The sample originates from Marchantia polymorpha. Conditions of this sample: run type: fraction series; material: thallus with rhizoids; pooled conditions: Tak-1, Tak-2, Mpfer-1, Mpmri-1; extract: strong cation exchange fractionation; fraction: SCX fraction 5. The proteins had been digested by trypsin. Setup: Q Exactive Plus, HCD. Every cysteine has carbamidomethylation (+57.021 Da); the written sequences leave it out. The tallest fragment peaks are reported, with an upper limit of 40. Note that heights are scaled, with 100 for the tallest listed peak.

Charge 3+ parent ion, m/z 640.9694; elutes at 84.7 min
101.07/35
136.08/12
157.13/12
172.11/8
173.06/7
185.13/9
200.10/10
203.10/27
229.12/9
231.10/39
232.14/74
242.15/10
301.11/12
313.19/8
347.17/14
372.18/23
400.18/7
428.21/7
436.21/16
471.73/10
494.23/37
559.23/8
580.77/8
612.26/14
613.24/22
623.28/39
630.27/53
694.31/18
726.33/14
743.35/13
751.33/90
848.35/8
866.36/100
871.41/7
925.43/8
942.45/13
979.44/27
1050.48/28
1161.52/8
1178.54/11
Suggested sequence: TEVDNAIQALDGAEFDGR
Probability: 0.99
Chemical formula: C80H125N23O32 | Mass error: +0.1 ppm | Bonds covered: 13 of 17 | Measured neutral mass: 1919.886 Da | Order taken from the database: T1-E2, V3-N5, G17-R18
What each peak is: {"imm Q": 101.07, "internal-AI-CO": 157.13, "internal-QA-CO": 172.11, "internal-DG": 173.06, "internal-AI": 185.13, "internal-QA": 200.10, "a2": 203.10, "internal-EV": 229.12, "b2": 231.10, "y2": 232.14, "internal-IQ": 242.15, "internal-DNA": 301.11, "internal-AIQ": 313.19, "y3": 347.17, "internal-VDNA": 400.18, "internal-QALD": 428.21, "y4": 494.23, "b5": 559.23, "y11-H2O(2+)": 580.77, "b6-H2O": 612.26, "b6-NH3": 613.24, "y5": 623.28, "b6": 630.27, "y6": 694.31, "b7-NH3": 726.33, "b7": 743.35, "y7": 751.33, "y8-H2O": 848.35, "y8": 866.36, "b8": 871.41, "b9-NH3": 925.43, "b9": 942.45, "y9": 979.44, "y10": 1050.48, "y11-NH3": 1161.52, "y11": 1178.54}